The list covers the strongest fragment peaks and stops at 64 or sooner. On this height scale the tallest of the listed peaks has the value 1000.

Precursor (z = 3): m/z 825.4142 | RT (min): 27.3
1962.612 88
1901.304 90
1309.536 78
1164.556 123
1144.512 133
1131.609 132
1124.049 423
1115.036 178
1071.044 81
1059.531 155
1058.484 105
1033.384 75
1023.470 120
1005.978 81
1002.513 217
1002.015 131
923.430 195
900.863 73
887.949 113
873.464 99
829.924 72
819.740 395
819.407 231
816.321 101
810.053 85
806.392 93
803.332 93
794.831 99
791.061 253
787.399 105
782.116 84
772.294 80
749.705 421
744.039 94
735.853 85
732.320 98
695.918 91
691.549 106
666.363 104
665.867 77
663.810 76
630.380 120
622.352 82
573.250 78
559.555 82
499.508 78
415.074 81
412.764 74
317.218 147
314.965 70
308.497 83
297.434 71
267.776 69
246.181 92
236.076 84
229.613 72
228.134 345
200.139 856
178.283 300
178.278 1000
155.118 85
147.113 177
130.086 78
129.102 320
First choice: NIEDTKDNVDSLKEQDEAIAVK
Assignment confidence: 99%
Other contenders: nothing close
Chemical formula: C103H172N28O42
Calculated mass: 2473.2184 Da
Intensity explained: 52%
Bond coverage: 14 of 21
Protein match: Protein YwqI (ywqI, P96721)
Protein positions: 65-86
Neutral mass: 2473.221 Da
Residues whose order the peaks leave open: K6-D7, N8-D10, L12-K13, Q15-D16, E17-I19
Interpreted peaks: y1-H2O (129.102) | y1-NH3 (130.086) | y1 (147.113) | a2 (200.139) | b2 (228.134) | y2 (246.181) | y3 (317.218) | b5 (573.250) | y11^2 (622.352) | y6 (630.380) | b12-H2O^2 (663.810) | y12^2 (665.867) | y12^2 iso1 (666.363) | y20^3 (749.705) | y21^3 (787.399) | precursor-H2O^3 (819.407) | precursor-NH3^3 (819.740) | y15^2 (829.924) | y8 (873.464) | y18^2 (1002.015) | y9 (1002.513) | y19^2 (1059.531) | b20^2 (1115.036) | y20^2 (1124.049) | b10 (1144.512) | b21^2 (1164.556)

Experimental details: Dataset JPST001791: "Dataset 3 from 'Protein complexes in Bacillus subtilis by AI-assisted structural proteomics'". Sample: Bacillus subtilis subsp. subtilis str. 168. In-cell crosslinking mass spectrometry with the cleavable crosslinker DSSO was used to map protein-protein interactions in Bacillus subtilis. For this dataset the soluble proteome of crosslinked cells was separated by protein size exclusion chromatography into pools, each digested, with crosslinked peptides enriched and fractionated by cation exchange and peptide size exclusion chromatography before LC-MS; results were used to validate AlphaFold-Multimer models. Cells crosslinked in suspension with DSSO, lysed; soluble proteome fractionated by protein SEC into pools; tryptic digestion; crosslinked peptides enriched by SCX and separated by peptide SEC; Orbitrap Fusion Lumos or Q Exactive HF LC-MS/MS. Conditions of this sample: strain: 168; material: cells, soluble proteome; treatment: in-cell crosslinking with DSSO; extract: crosslinked peptides enriched by cation exchange and size exclusion chromatography. Cleaved with trypsin. Spectrometer: Orbitrap Fusion Lumos.